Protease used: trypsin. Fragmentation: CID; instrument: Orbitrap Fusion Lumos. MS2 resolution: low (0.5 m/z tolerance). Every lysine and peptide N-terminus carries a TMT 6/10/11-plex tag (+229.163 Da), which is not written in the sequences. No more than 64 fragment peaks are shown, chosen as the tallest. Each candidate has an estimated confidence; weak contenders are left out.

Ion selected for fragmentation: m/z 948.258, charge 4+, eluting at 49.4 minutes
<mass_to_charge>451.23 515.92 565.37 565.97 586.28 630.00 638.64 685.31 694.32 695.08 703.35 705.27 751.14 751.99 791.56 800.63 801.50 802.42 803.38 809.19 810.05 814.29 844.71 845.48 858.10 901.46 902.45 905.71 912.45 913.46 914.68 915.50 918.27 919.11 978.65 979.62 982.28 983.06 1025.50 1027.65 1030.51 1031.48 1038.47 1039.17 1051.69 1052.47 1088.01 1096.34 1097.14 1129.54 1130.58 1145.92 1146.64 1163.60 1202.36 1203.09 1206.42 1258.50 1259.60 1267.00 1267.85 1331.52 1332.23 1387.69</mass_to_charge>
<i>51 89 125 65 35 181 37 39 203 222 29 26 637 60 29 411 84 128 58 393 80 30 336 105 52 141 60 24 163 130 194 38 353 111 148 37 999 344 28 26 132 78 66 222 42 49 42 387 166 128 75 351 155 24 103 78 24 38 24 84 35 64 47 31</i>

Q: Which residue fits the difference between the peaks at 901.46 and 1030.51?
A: They sit 129.05 apart, and that matches glutamate (E) (residue mass 129.04).

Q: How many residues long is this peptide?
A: 32 residues in total.

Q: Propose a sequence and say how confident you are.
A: AAETTVVEVEEIVDIGAFAPEDIHIPQIYVHR 99%

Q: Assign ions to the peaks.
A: {"515.92": "b8(2+)", "565.37": "b9(2+)", "685.31": "b5-H2O", "694.32": "b11(2+)", "703.35": "b5", "751.14": "b12(2+)", "800.63": "b13(2+)", "802.42": "b6", "803.38": "b6 M+1", "809.19": "y13(2+)", "844.71": "y22(3+) or y14(2+)", "901.46": "b7", "902.45": "b7 M+1", "912.45": "y7", "918.27": "y15(2+)", "978.65": "b17(2+)", "982.28": "y17(2+)", "1025.50": "y8", "1030.51": "b8", "1031.48": "b8 M+1", "1038.47": "y18(2+)", "1096.34": "y19(2+)", "1129.54": "b9", "1130.58": "b9 M+1", "1145.92": "y20(2+)", "1202.36": "y21(2+)", "1267.00": "y22(2+)", "1387.69": "b11"}

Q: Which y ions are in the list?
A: y7, y8, y13, y15, y17, y18, y19, y20, y21 and y22.

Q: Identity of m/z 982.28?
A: The peak at m/z 982.28 comes from y17(2+), that is, the last 17 residues (GAFAPEDIHIPQIYVHR), charge 2+.

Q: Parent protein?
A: Succinyl-CoA:3-ketoacid coenzyme A transferase 1, mitochondrial (OXCT1, P55809), residues 237 to 268.

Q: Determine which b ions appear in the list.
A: b5, b6, b7, b8, b9, b11, b12, b13 and b17.